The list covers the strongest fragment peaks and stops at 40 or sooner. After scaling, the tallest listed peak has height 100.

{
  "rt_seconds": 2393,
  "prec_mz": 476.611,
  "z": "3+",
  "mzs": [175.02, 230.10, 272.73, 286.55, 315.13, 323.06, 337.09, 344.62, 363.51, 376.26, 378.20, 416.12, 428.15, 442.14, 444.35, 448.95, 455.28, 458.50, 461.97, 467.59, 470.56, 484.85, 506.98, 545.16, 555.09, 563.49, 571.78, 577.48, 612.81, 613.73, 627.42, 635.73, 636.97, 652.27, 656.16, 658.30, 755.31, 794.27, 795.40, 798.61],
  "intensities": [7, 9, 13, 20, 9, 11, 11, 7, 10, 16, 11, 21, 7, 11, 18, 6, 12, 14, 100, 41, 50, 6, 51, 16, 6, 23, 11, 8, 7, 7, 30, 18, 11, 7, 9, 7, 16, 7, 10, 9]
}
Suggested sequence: (+229.16)-RGETPLELQR, probability 99%
Monoisotopic mass: 1426.8095 Da
Bonds covered: 7 of 9
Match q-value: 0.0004
Organism: Mus musculus
Fragment annotation: {"y1": 175.02, "b3(2+)": 286.55, "b4(2+)": 337.09, "y6(2+)": 378.20, "y3": 416.12, "b6(2+)": 442.14, "prec-H2O(3+)": 470.56, "b7(2+)": 506.98, "y4": 545.16, "b8(2+)": 563.49, "b9(2+)": 627.42, "b4-NH3": 656.16, "y5": 658.30, "y6": 755.31}

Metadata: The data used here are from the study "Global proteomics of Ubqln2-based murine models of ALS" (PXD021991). Species in the dataset: Homo sapiens and Mus musculus. Sample conditions: material: hippocampus; tmt channels: Ubqln2 knockout and wild type littermates mixed; method: TMT10-plex SPS-MS3, Orbitrap Fusion; fraction: 10. The digestion used trypsin. Method used for fragmentation: CID. The fragment scans are low resolution (about ±0.5 m/z).